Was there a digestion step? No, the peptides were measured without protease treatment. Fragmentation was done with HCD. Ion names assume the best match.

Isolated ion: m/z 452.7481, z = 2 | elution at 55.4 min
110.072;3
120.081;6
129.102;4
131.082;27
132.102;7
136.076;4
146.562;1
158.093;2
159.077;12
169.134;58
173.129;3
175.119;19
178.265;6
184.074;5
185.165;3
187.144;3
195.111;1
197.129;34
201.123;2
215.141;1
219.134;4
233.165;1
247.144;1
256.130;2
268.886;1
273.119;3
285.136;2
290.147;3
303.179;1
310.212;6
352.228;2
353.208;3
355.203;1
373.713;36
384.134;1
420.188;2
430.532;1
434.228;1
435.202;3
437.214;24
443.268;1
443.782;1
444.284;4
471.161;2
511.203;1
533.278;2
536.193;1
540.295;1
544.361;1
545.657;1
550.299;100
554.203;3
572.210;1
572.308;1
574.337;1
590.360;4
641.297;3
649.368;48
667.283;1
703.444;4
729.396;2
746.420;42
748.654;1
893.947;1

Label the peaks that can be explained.
175.119 [y1 +R] | 290.147 [y2 +D] | 437.214 [y3 +F] | 550.299 [y4 +I] | 649.368 [y5 +V] | 746.420 [y6 +P] | 373.713 [y6^2] | 159.077 [b2 +SA] | 256.130 [b3 +P] | 158.093 [y1-NH3] | 273.119 [y2-NH3] | 420.188 [y3-NH3] | 533.278 [y4-NH3] | 729.396 [y6-NH3] | 131.082 [a2] | 169.134 [int. PV-CO] | 197.129 [int. PV] | 310.212 [int. PVI] | 572.308 [int. PVIFD] | 120.081 [imm. F]

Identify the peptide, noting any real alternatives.
- SAPVIFDR | 0.99

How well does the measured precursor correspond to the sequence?
+0.3 ppm, based on a calculated m/z of 452.7480.